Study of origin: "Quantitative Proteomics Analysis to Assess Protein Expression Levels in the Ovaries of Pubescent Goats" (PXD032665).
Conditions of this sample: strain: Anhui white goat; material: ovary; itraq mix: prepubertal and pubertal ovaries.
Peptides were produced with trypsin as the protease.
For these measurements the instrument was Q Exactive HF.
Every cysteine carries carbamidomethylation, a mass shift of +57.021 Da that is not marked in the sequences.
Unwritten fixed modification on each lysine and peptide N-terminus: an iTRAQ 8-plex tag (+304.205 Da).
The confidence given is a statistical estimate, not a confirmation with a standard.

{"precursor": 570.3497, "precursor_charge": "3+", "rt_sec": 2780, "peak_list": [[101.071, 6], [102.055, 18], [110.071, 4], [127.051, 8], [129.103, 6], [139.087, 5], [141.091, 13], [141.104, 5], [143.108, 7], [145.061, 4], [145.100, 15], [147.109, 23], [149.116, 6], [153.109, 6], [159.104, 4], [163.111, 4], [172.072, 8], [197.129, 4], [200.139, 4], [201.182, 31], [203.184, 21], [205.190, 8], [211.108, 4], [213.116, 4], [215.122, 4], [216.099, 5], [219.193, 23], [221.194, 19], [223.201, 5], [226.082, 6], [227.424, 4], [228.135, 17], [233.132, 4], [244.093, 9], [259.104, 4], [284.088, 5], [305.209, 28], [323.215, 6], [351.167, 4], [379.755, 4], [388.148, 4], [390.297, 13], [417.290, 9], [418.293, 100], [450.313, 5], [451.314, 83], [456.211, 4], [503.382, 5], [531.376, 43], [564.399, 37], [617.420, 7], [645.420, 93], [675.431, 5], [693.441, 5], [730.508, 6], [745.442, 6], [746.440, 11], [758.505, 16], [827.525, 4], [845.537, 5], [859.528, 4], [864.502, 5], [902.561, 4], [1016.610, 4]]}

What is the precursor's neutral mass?
1708.027 Da, found by subtracting 1.00728 from the m/z and multiplying the difference by 3.

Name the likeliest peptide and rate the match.
ILNLSGNELK
Estimated confidence: 99%

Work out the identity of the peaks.
Imm-E 102.055 | int SG-H2O 127.051 | int SG 145.061 | int GN 172.072 | int LN-CO 200.139 | int NE-CO 216.099 | int NE-H2O 226.082 | int LN 228.135 | int NE 244.093 | int SGN 259.104 | tag ion 305.209 | a1+ 390.297 | b1+ 418.293 | y1+ 451.314 | a2+ 503.382 | b2+ 531.376 | y2+ 564.399 | a3+ 617.420 | b3+ 645.420 | y3-H2O+ 675.431 | y3+ 693.441 | a4+ 730.508 | b4+ 758.505 | b5-H2O+ 827.525 | b5+ 845.537 | y5+ 864.502 | b6+ 902.561 | b7+ 1016.610

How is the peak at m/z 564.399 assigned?
m/z 564.399 represents y2+, namely the last 2 residues (LK), charge 1+.